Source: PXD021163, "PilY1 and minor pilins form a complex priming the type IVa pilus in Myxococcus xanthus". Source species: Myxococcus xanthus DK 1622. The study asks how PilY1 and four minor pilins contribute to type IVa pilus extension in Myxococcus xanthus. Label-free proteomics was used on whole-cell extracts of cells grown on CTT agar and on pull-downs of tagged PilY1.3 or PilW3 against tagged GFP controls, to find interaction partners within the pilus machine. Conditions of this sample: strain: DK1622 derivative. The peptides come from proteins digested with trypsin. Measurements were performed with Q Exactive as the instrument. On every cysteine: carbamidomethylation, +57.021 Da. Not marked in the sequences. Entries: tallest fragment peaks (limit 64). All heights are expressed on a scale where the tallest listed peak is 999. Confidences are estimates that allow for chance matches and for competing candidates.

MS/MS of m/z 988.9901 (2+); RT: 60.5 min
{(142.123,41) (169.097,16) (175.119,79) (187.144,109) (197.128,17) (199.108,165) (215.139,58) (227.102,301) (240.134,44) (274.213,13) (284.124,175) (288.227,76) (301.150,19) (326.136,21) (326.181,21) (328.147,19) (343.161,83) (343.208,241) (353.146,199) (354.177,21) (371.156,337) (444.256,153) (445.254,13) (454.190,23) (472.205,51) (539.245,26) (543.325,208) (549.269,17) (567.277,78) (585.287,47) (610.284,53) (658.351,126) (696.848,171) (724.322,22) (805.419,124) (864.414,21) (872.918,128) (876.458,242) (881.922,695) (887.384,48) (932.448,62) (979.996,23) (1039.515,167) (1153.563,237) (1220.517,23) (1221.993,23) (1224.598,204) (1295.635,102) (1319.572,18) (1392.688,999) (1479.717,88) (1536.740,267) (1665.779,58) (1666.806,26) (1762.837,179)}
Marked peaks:
mz,ion
175.119,y1 +R
343.208,y3 +PA
444.256,y4 +T
543.325,y5 +V
658.351,y6 +D
805.419,y7 +F
876.458,y8 +A
1039.515,y9 +Y
1153.563,y10 +N
1224.598,y11 +A
1295.635,y12 +A
1392.688,y13 +P
696.848,y13++
1479.717,y14 +S
1536.740,y15 +G
1665.779,y16 +E
1762.837,y17 +P
881.922,y17++
932.448,y18++ +T
215.139,b2 +IT
585.287,b6
326.181,y3-NH3
872.918,y17-H2O++
197.128,b2-H2O
567.277,b6-H2O
187.144,a2
169.097,internal PA
199.108,internal TP
227.102,internal PE
240.134,internal PAA
284.124,internal PEG
328.147,internal TPE
354.177,internal PAAN
371.156,internal PEGS
539.245,internal PEGSPA
Peptide candidates:
1. ITPEGSPAANYAFDVTPAR	very high
Mods: none
Formula: C88H133N23O29
Monoisotopic mass: 1975.9640 Da
Precursor mass error: +0.9 ppm
Bond coverage: 17 of 18
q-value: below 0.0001
Species: Myxococcus xanthus
Measured neutral mass: 1975.966 Da
Residues whose order the peaks leave open: P17-A18